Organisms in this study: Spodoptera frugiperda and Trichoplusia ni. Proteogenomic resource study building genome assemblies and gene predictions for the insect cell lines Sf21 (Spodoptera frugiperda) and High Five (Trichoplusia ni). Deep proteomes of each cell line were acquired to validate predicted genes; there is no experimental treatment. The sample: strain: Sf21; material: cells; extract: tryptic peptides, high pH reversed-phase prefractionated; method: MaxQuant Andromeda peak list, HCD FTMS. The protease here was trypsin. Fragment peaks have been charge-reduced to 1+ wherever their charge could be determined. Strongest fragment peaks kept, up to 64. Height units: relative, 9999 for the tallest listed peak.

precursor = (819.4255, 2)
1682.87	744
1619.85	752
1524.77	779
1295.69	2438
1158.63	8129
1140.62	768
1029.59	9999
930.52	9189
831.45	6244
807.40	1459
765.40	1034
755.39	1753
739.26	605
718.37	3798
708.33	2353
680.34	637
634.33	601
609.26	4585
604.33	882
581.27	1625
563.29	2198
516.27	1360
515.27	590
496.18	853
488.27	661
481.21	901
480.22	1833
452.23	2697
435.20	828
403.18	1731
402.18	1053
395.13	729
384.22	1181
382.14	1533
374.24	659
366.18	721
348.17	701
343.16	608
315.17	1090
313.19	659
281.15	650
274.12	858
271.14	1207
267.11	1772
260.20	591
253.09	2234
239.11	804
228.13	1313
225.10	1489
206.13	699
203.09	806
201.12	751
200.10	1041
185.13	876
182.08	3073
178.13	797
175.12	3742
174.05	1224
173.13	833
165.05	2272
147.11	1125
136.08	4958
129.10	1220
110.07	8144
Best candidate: LNDHEVVINC[+57.0215]GIVR (confidence 99%)
PTMs: carbamidomethylation on C10
Theoretical neutral mass: 1636.8355 Da
Error: +0.6 ppm
Share of listed intensity explained: 66%
Backbone bonds with an ion: 9 of 13
Precursor neutral mass: 1636.836 Da
Order not fixed by the main ion series: L1-N2, C10-V13
What each peak is: 110.07 immonium H, 175.12 y1+, 225.10 DH-CO internal, 228.13 b2+, 239.11 HE-CO internal, 253.09 DH internal, 267.11 HE internal, 315.17 a3+, 343.16 b3+, 348.17 HEV-H2O internal, 366.18 HEV internal, 382.14 DHE internal, 452.23 a4+, 480.22 b4+, 496.18 NDHE internal, 581.27 a5+, 604.33 y5+, 609.26 b5+, 680.34 a6+, 708.33 b6+, 718.37 y6+, 807.40 b7+, 831.45 y7+, 930.52 y8+, 1029.59 y9+, 1140.62 y10-H2O+, 1158.63 y10+, 1295.69 y11+